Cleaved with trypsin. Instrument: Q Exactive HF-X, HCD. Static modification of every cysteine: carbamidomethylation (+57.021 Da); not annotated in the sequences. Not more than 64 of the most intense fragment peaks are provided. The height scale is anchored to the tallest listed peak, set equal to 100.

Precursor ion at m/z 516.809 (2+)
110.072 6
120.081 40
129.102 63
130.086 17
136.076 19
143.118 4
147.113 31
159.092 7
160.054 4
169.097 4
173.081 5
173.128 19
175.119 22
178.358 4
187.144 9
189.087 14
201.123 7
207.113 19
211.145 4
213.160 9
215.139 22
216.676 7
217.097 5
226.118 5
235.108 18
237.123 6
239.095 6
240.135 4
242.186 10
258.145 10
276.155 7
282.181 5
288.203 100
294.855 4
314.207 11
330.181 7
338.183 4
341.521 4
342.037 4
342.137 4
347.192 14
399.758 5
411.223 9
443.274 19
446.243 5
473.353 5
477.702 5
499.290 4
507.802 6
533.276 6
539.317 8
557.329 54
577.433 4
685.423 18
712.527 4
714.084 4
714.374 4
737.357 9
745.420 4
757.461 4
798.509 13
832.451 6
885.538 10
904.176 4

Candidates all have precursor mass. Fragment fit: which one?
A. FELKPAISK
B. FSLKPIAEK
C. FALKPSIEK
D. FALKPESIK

B, FSLKPIAEK. Number of matched b and y ions: 3 for A, 11 for B, 5 for C and 3 for D.

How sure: 99%
Ions assigned: 147.113 (y1) | 276.155 (y2) | 347.192 (y3) | 557.329 (y5) | 685.423 (y6) | 798.509 (y7) | 399.758 (y7++) | 885.538 (y8) | 443.274 (y8++) | 235.108 (b2) | 757.461 (b7) | 129.102 (y1-H2O) | 130.086 (y1-NH3) | 258.145 (y2-H2O) | 539.317 (y5-H2O) | 217.097 (b2-H2O) | 330.181 (b3-H2O) | 207.113 (a2) | 507.802 (precursor-H2O++) | 282.181 (internal PIA) | 411.223 (internal PIAE) | 120.081 (imm(F))